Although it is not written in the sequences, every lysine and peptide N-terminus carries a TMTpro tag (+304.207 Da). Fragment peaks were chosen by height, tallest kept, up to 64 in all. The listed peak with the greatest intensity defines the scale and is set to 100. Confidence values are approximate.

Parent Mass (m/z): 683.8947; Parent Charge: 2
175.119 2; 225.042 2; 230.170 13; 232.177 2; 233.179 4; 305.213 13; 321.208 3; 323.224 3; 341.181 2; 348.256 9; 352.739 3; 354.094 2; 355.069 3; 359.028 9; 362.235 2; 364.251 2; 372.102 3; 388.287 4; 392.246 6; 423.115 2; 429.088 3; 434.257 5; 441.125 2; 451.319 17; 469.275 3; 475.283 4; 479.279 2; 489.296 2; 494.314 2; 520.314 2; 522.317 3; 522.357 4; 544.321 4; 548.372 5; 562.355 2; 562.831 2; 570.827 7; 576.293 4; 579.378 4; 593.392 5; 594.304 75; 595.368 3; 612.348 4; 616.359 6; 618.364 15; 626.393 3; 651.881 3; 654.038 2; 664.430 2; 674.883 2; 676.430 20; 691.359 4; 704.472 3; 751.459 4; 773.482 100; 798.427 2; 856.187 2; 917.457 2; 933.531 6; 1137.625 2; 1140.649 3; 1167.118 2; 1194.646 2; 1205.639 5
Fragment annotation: 305.21 [tag ion], 364.25 [a1], 392.25 [b1], 451.32 [y1], 479.28 [b2], 562.36 [y2-NH3], 576.29 [b3-H2O], 579.38 [y2], 594.30 [b3], 674.88 [p-H2O²⁺], 676.43 [y3], 691.36 [b4], 773.48 [y4]
Best match: SSDPPQK
Estimated probability: 98%
Also possible: n/a
Modifications: only the fixed ones; Error: -0.1 ppm; Intensity explained: 57%; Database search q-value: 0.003; From protein: InaD-like protein (Patj, Q63ZW7); Precursor neutral mass: 1365.775 Da; Residues the ladder does not order: none

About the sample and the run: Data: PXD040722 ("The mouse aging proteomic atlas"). The sample under study is from Mus musculus. Digestion was done with trypsin. Data acquired on Orbitrap Fusion Lumos.